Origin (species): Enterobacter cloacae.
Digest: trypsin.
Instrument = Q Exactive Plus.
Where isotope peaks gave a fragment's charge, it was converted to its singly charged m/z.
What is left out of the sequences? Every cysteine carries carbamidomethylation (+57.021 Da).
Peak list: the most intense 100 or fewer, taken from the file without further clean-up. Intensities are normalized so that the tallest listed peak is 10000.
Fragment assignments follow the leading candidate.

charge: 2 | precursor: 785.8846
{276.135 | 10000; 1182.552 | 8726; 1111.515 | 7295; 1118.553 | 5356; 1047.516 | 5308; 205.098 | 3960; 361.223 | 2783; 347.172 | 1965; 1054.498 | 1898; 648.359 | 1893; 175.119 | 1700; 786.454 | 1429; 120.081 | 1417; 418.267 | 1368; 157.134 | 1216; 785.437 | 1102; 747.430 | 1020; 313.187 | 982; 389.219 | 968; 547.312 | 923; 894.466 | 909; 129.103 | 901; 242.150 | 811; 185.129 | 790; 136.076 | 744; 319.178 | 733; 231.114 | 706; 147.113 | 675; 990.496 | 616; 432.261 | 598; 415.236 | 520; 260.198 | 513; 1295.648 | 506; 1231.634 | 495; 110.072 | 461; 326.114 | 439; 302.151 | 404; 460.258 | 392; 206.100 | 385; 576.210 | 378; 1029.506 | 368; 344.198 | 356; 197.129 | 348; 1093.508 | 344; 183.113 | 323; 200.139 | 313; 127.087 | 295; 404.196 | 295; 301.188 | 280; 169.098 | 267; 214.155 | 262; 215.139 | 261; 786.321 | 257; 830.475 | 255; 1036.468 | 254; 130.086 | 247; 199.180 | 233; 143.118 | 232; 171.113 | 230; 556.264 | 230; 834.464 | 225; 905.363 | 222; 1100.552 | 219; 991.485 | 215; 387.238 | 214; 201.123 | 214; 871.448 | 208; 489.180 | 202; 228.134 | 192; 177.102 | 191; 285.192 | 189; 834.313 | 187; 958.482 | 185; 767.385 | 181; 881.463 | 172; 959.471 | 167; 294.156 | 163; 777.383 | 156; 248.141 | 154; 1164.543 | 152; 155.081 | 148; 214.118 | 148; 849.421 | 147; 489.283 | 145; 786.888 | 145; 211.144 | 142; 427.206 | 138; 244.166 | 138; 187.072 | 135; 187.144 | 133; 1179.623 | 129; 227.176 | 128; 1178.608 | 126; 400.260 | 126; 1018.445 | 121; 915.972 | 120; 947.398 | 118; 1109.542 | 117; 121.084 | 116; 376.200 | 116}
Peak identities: 147.11 y1+ +K; 260.20 y2+ +I; 418.27 y4+ +GT; 547.31 y5+ +E; 648.36 y6+ +T; 747.43 y7+ +V; 894.47 y8+ +M[Oxidation]; 1054.50 y9+ +C; 1111.52 y10+ +G; 556.26 y10++; 1182.55 y11+ +A; 1295.65 y12+ +I; 205.10 b2+ +FG; 276.14 b3+ +A; 389.22 b4+ +I; 460.26 b5+ +A; 129.10 y1-H2O+; 130.09 y1-NH3+; 400.26 y4-H2O+; 990.50 y9-CH4SO+; 1047.52 y10-CH4SO+; 1093.51 y10-H2O+; 1118.55 y11-CH4SO+; 1164.54 y11-H2O+; 1231.63 y12-CH4SO+; 177.10 a2+; 248.14 a3+; 361.22 a4+; 432.26 a5+; 777.38 p-NH3++; 157.13 int. AI-CO; 183.11 int. VT-H2O; 185.13 int. AI; 187.07 int. EG; 187.14 int. TI-CO; 197.13 int. TI-H2O; 201.12 int. VT; 215.14 int. TI; 242.15 int. GAI; 313.19 int. GAIA; 120.08 imm F; 121.08 imm F isotope; 206.10 b2+ isotope
ID: FGAIAGCM[Oxidation]VTEGTIK
Confidence in the match: 99%
Modified residues: oxidation on M8
Chemical formula: C67H111N17O22S2
Mass error: +1.0 ppm
Share of listed intensity explained: 77%
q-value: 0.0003
Residues the ladder does not order: F1-G2, G12-T13